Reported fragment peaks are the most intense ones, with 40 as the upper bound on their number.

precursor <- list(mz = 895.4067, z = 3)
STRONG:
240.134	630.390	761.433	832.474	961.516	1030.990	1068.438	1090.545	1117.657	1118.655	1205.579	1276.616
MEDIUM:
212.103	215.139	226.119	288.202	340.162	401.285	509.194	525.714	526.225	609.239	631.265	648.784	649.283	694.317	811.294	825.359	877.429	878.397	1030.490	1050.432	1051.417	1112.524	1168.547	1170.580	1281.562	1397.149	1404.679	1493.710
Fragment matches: 212.103 int. PN; 240.134 b2-H2O; 288.202 y2; 340.162 int. PNQ; 401.285 y3; 525.714 b9-H2O++; 526.225 int. PNQAD; 630.390 y5; 631.265 b11-H2O++; 694.317 b6; 761.433 y6; 825.359 b7; 832.474 y7; 961.516 y8; 1050.432 b9-H2O; 1051.417 b9-NH3; 1068.438 b9; 1090.545 y9; 1112.524 y19++; 1205.579 y10; 1276.616 y11; 1404.679 y12
Proposed peptide: EKDSPHMQDPNQADEEAMTQIIR via the M+1 peak
Conf.: 90%
Chemical formula: C109H175N33O42S2
Protein match: Nuclear transcription factor Y subunit alpha (NFYA, P23511)
Organism: Homo sapiens
Precursor neutral mass: 2683.198 Da (M+1 peak)
Order not fixed by the main ion series: E1-S4, P5-H6, Q8-D9, P10-N11, T19-Q20, I22-R23

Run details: Sample from Homo sapiens. Proteolysis was carried out with trypsin. The fragments were produced by HCD.